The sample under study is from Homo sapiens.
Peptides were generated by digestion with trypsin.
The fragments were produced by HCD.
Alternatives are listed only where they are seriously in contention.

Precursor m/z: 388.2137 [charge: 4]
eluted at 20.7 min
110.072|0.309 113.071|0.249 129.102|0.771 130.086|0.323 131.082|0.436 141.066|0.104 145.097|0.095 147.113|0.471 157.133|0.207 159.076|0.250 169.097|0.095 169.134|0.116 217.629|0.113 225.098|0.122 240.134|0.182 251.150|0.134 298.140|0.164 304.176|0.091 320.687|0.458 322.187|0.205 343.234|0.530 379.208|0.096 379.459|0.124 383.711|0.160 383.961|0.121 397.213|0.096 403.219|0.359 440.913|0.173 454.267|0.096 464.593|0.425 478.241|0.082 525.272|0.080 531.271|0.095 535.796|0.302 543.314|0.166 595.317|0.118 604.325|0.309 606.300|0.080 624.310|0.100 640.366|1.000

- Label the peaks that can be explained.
  147.113: y1+
343.234: y3+
543.314: y5+
640.366: y6+
320.687: y6++
535.796: y10++
604.325: y11++
403.219: y11+++
440.913: y12+++
464.593: y13+++
159.076: b2+
129.102: y1-H2O+
130.086: y1-NH3+
454.267: y4-H2O+
595.317: y11-H2O++
141.066: b2-H2O+
531.271: b11-NH3++
131.082: a2+
383.711: parent-H2O++++
383.961: parent-NH3++++
169.097: PA internal
225.098: HS internal
251.150: LH internal
298.140: PAE internal
322.187: ALH internal
110.072: imm. H

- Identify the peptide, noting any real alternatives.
  GTALHSSQKPAEPVK - near certain, 99%

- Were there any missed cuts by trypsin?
  The peptide contains none.

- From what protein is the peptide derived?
  Serine/threonine-protein kinase 25 (STK25, O00506), residues 336 to 350.

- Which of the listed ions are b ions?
  b2.

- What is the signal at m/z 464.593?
  m/z 464.593 is assigned as y13+++, that is, the last 13 residues (ALHSSQKPAEPVK), charge 3+.